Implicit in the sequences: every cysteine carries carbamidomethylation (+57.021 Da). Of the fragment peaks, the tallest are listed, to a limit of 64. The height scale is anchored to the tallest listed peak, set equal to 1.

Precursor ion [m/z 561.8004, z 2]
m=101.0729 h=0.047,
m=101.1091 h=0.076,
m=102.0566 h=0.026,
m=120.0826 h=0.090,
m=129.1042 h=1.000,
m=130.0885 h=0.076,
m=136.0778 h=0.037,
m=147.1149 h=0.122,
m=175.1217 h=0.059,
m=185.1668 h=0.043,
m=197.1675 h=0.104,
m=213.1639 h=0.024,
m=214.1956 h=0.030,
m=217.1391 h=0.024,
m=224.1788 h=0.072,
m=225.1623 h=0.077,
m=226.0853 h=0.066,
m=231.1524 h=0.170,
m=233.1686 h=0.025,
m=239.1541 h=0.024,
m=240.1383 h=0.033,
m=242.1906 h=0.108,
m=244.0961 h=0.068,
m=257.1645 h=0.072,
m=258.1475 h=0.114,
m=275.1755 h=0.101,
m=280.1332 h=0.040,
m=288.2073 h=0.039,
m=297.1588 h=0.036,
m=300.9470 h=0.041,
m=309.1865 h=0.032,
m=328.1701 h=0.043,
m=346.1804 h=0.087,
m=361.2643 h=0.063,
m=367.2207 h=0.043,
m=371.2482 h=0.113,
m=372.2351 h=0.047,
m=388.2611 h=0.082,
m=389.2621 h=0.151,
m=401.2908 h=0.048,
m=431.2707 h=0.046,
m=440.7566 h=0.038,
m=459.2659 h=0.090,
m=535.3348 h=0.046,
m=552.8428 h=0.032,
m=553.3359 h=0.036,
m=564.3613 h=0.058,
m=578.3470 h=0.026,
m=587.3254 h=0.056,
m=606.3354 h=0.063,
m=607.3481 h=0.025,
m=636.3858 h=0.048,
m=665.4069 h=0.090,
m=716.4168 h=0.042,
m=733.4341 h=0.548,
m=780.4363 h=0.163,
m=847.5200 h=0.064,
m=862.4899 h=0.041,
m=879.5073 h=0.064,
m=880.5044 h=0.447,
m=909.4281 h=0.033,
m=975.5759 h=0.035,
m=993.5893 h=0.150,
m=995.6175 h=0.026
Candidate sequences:
* ENVDTYLLR	90%
Modifications: none
Theoretical neutral mass: 1121.5717 Da
Share of listed intensity explained: 12%
Fragment matches: 175.1217 (y1); 288.2073 (y2); 401.2908 (y3); 564.3613 (y4); 665.4069 (y5); 780.4363 (y6); 879.5073 (y7); 244.0961 (b2); 226.0853 (b2-H2O); 102.0566 (a1); 136.0778 (immonium Y)
Probably mixed in: KLFPTFIQK [z=2] - 147.1149 (y1); 242.1906 (b2); 275.1755 (y2); 388.2611 (y3); 389.2621 (b3); 535.3348 (y4); 733.4341 (y6); 847.5200 (b7); 880.5044 (y7); 975.5759 (b8); 993.5893 (y8)

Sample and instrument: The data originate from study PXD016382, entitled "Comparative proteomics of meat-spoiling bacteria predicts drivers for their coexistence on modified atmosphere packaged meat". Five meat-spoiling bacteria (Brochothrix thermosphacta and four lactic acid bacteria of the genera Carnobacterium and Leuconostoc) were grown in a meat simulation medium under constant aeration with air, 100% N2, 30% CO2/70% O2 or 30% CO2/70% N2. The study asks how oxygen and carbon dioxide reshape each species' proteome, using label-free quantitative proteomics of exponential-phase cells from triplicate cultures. The sample: material: bacterial cells; medium: meat simulation medium; time: exponential growth phase. The peptides result from digestion with trypsin. The instrument in this experiment was Q Exactive HF-X; ions were fragmented by HCD.